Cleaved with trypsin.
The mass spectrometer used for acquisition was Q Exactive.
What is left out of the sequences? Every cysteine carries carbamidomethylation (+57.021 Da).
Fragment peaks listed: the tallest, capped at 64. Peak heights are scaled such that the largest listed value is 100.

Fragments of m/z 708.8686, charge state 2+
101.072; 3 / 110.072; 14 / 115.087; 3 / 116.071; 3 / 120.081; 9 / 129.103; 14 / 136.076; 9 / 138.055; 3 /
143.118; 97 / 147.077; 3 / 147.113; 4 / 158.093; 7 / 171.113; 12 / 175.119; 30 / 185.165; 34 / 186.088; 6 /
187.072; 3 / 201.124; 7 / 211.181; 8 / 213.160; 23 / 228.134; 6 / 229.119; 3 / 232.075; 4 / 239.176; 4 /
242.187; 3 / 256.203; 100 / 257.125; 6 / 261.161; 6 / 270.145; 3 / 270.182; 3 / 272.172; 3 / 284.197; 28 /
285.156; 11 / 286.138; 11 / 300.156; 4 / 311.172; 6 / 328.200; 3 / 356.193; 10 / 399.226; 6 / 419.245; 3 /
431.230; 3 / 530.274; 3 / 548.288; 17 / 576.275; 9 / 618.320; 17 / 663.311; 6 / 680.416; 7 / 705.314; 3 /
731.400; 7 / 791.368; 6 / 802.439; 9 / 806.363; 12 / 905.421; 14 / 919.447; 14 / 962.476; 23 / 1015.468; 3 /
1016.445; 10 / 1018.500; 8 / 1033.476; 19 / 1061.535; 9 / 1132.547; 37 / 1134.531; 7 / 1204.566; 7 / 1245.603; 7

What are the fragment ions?
y1-NH3 158.093; y1 175.119; a2 185.165; b2 213.160; a3 242.187; b3 270.182; GEV internal 286.138; LGE internal 300.156; b4 399.226; y6 576.275; y7 705.314; y8 806.363; y9 919.447; y10 1018.500; y12 1204.566

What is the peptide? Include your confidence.
VLGEVLTEGGEGTR
Match probability: 99%

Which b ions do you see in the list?
b2, b3 and b4.

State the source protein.
Uncharacterized protein (NCU03385, Q1K5G3), residues 185 to 198.

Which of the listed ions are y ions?
y1, y6, y7, y8, y9, y10 and y12.

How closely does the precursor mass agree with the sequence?
The deviation from the calculated m/z of 708.8701 is -2.1 ppm.